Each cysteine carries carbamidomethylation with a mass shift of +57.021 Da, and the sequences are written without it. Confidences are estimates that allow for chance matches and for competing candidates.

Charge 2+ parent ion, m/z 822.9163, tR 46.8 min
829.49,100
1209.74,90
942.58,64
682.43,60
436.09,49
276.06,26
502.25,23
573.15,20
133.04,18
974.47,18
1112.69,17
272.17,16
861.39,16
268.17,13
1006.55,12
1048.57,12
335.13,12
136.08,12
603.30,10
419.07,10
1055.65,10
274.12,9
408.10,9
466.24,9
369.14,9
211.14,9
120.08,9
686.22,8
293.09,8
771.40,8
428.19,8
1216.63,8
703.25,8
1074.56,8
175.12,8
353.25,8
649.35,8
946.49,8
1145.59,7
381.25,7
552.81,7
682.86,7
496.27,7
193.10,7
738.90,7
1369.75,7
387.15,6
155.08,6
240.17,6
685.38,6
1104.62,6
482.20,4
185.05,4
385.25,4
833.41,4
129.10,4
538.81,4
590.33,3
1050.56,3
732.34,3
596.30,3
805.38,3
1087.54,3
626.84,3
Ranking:
1. CDCPGLIFPSLLPR - 99%
Mods: only the fixed ones; Monoisotopic mass: 1643.8164 Da; Error: +1.0 ppm; Intensity explained: 62%; Protein match: Guanine nucleotide-binding protein-like 1 (GNL1, P36915); Precursor neutral mass: 1643.818 Da
Labelled peaks: y7 (829.49); y11 (1209.74); y8 (942.58); y6 (682.43); b3 (436.09); b2 (276.06); a1 (133.04); y10 (1112.69); y2 (272.17); int PGL (268.17); y9 (1055.65); a3 (408.10); int LP (211.14); Imm-F (120.08); int CPGL (428.19); b6 (703.25); y1 (175.12); int PGLI (381.25); y12 (1369.75); int PG (155.08); y12^2 (685.38); y3 (385.25)

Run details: Taxonomy: Homo sapiens. The sample: run type: fraction series; strain: Hep3B; material: cells; health: hepatocellular carcinoma; method: Q Exactive, data-dependent LC-MS/MS; fraction: fraction 17. The experiment used HCD for fragmentation.